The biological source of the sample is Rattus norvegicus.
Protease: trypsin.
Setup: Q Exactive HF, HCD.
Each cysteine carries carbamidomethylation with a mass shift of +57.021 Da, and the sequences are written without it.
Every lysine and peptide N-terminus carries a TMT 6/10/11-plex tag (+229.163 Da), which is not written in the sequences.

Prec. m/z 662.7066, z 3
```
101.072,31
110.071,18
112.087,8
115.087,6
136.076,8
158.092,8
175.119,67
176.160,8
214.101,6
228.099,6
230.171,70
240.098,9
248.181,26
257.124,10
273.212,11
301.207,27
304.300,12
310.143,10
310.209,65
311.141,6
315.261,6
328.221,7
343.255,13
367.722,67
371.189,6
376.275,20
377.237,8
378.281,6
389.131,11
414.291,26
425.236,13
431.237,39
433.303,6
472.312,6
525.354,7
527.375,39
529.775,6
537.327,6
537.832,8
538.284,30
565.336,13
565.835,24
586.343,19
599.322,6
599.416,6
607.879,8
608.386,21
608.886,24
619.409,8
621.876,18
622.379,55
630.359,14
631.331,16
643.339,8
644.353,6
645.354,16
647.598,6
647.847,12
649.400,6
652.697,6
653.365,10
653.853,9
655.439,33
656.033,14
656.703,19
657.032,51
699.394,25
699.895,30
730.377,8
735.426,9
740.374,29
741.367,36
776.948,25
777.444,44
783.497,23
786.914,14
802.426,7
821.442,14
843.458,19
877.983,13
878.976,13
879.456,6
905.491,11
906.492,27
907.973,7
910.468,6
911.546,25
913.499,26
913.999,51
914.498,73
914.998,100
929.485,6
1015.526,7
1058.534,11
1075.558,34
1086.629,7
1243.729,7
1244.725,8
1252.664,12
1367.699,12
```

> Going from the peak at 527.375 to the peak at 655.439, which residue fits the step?
Gap of 128.064 observed, consistent with residue mass 128.059 for glutamine (Q).

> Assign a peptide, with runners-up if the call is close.
ALLQQQPEDDSKR
Conf.: 99%

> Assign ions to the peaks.
175.119 (y1) | 619.409 (y3) | 310.209 (y3++) | 367.722 (y4++) | 425.236 (y5++) | 1075.558 (y7) | 538.284 (y7++) | 730.377 (y10++) | 786.914 (y11++) | 843.458 (y12++) | 301.207 (b1) | 414.291 (b2) | 527.375 (b3) | 655.439 (b4) | 783.497 (b5) | 911.546 (b6) | 1252.664 (b9) | 1367.699 (b10) | 906.492 (b12++) | 158.092 (y1-NH3) | 1058.534 (y7-NH3) | 529.775 (y7-NH3++) | 273.212 (a1) | 656.703 (p-H2O+++) | 657.032 (p-NH3+++) | 101.072 (immonium Q) | 112.087 (immonium R-NH3) | 230.171 (tag ion)

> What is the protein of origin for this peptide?
Signal recognition particle subunit SRP68 (Srp68, A0A8I6G2B2), residues 472 to 484.

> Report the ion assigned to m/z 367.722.
The identity of the m/z 367.722 peak is y4++: the last 4 residues (DSKR), charge 2+.

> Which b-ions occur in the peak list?
b1, b2, b3, b4, b5, b6, b9, b10 and b12.

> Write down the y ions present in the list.
y1, y3, y4, y5, y7, y10, y11 and y12.